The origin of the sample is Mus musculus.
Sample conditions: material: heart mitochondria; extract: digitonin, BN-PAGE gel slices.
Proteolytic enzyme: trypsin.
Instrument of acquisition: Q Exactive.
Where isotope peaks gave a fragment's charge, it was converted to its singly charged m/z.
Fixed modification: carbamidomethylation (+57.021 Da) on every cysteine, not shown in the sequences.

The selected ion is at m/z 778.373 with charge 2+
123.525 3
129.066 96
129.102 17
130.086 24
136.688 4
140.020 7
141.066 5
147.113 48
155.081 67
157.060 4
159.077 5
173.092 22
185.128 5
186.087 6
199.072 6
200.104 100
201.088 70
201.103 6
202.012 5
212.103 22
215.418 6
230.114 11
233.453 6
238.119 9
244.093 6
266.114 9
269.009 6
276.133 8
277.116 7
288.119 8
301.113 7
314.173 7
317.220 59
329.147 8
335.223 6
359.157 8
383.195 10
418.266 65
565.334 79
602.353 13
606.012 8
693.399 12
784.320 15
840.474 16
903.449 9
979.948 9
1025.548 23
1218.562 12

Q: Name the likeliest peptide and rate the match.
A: AGAESDGQFQFTGIK, 0.99

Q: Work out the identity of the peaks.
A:
b2 129.066
y1-H2O 129.102
y1-NH3 130.086
TG-H2O internal 141.066
y1 147.113
TG internal 159.077
AE-CO internal 173.092
GQ internal 186.087
b3 200.104
AE internal 201.088
QF internal 276.133
AES internal 288.119
DGQ internal 301.113
y3 317.220
b4 329.147
y4 418.266
y5 565.334
y6 693.399
y7 840.474
y9 1025.548

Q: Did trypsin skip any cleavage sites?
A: Missed sites: 0.

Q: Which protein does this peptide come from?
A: ATP synthase F(0) complex subunit k, mitochondrial (Atp5mk, Q78IK2), residues 2 to 16.

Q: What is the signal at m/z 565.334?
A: The annotation at m/z 565.334 is y5, which stands for the last 5 residues (FTGIK), charge 1+.